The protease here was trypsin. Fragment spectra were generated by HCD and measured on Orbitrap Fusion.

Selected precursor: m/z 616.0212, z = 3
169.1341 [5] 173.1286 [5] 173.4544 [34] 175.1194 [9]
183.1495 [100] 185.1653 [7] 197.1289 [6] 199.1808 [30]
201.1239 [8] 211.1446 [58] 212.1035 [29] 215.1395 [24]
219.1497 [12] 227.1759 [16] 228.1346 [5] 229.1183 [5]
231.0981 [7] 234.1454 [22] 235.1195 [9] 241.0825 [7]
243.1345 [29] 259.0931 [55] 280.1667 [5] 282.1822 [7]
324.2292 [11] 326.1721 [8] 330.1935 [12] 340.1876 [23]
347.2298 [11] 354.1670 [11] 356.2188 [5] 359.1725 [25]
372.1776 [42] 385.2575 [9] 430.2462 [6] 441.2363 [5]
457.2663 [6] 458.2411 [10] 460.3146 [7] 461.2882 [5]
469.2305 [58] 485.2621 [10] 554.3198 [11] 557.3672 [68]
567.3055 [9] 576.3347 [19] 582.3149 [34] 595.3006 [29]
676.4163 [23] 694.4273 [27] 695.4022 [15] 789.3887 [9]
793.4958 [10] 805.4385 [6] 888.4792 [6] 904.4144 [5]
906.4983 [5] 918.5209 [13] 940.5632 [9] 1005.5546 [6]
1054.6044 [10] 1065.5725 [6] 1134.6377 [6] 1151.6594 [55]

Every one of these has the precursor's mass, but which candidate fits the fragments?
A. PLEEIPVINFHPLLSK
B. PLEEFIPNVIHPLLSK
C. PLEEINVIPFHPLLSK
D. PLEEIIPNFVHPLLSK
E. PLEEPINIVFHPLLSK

D

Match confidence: 0.99
Interpreted peaks: {"173.1286": "internal LS-28", "183.1495": "a2", "199.1808": "internal II-28", "201.1239": "internal LS", "211.1446": "b2", "212.1035": "internal PN", "215.1395": "internal LE-28", "227.1759": "internal II", "231.0981": "internal EE-28", "234.1454": "y2", "235.1195": "internal HP", "241.0825": "internal EE-18", "243.1345": "internal LE", "259.0931": "internal EE", "324.2292": "internal IIP", "340.1876": "b3", "347.2298": "y3", "354.1670": "internal LEE-18", "356.2188": "internal EII", "359.1725": "internal PNF", "372.1776": "internal LEE", "441.2363": "a4", "458.2411": "internal PNFV", "460.3146": "y4", "461.2882": "internal HPLL", "469.2305": "b4", "485.2621": "internal LEEI", "554.3198": "a5", "557.3672": "y5", "576.3347": "y10^2", "582.3149": "b5", "595.3006": "internal PNFVH", "676.4163": "y6-18", "694.4273": "y6", "695.4022": "b6", "793.4958": "y7", "888.4792": "b8-18", "906.4983": "b8", "940.5632": "y8", "1054.6044": "y9", "1151.6594": "y10"}